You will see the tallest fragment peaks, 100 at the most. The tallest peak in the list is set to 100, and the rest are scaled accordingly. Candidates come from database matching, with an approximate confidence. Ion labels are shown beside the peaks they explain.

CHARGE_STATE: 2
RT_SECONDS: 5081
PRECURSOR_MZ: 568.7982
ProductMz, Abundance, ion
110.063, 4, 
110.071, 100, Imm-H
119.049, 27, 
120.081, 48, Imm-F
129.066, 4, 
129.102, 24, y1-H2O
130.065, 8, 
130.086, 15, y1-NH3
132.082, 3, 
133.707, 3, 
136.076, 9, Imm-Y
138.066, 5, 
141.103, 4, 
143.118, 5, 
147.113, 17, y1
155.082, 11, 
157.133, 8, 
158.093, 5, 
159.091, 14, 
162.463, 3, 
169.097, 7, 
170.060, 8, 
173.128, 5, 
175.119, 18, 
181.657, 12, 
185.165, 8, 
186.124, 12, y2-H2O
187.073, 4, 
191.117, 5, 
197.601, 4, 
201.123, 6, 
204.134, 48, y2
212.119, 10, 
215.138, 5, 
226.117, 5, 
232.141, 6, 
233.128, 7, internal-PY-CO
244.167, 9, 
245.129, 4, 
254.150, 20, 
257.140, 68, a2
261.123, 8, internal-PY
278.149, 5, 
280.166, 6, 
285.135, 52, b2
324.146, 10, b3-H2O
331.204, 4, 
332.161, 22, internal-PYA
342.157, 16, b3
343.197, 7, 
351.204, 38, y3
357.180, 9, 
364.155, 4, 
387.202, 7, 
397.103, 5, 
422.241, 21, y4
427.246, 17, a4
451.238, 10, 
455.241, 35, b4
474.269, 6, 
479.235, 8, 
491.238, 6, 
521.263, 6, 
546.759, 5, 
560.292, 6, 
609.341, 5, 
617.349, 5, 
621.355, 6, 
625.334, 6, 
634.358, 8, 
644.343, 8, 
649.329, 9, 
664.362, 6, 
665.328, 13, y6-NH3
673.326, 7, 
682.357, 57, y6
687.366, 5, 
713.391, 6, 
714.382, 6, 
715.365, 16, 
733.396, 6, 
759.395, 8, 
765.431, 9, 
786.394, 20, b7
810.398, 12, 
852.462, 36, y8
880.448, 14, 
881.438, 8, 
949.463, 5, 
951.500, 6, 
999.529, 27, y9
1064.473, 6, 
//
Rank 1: HFGLPYAFGK
Confidence in the match: secure
Theoretical neutral mass: 1135.5815 Da
Precursor mass error: +0.3 ppm
Matched intensity: 59%
Bond coverage: 8 of 9
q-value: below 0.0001
Protein match: Aminopeptidase N (pepN, L7N655)
Taxon: Mycobacterium tuberculosis
Neutral mass: 1135.582 Da
Order not shown by the fragments: P5-Y6

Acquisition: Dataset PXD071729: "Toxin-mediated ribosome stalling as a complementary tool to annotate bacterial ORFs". Sample: Mycobacterium tuberculosis H37Rv. The study uses induction of the ribosome-stalling toxin VapC4 in Mycobacterium tuberculosis to find newly synthesized proteins and help annotate open reading frames. A vapC4 expression plasmid was induced (or not) with anhydrotetracycline in a parental strain and a vapBC4 deletion strain, and nascent proteins were labelled and enriched. Cultures induced with anhydrotetracycline 36 h, labelled with azidohomoalanine 12 h; newly synthesized proteins captured on alkyne click-chemistry resin, on-column trypsin digestion; label-free LC-MS/MS on Orbitrap Eclipse. Protease for the digest: trypsin. Mass spectrometer used: Orbitrap Eclipse.